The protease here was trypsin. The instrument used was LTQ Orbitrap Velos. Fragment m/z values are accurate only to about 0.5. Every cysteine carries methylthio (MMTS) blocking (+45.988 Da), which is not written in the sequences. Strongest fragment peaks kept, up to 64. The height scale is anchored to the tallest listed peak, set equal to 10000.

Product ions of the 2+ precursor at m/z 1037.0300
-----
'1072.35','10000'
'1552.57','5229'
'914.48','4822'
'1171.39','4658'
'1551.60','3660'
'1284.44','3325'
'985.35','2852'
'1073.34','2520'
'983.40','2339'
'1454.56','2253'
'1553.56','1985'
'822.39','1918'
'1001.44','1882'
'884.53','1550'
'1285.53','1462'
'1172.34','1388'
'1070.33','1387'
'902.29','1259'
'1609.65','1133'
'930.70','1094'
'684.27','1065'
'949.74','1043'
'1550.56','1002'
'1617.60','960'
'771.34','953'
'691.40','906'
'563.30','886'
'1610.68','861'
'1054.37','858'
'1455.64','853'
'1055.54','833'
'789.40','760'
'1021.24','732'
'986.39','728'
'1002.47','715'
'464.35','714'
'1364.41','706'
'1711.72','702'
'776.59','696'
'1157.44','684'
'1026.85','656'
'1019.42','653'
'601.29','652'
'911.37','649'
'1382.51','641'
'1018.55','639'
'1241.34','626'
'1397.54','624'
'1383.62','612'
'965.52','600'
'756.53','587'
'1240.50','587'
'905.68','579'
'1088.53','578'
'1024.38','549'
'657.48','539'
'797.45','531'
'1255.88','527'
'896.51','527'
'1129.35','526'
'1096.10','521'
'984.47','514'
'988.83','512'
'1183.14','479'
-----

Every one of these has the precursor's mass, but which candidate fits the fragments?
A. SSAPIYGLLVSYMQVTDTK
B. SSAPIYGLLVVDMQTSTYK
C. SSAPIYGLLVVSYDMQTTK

A.

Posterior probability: 99%
Ions assigned: {"y9": 1072.35, "y16^2+": 914.48, "y10": 1171.39, "y11": 1284.44, "y8": 985.35, "y9 M+1": 1073.34, "b10-H2O": 983.40, "y13": 1454.56, "y7": 822.39, "b10": 1001.44, "y11 M+1": 1285.53, "y10 M+1": 1172.34, "b11-H2O": 1070.33, "b9": 902.29, "b15": 1609.65, "y17^2+": 949.74, "y14": 1617.60, "b8-H2O": 771.34, "y5": 563.30, "b15 M+1": 1610.68, "y9-H2O": 1054.37, "y13 M+1": 1455.64, "b8": 789.40, "y8 M+1": 986.39, "b10 M+1": 1002.47, "b13-H2O": 1364.41, "b13": 1382.51, "y12": 1397.54, "b13 M+1": 1383.62, "b11": 1088.53, "b10-H2O M+1": 984.47}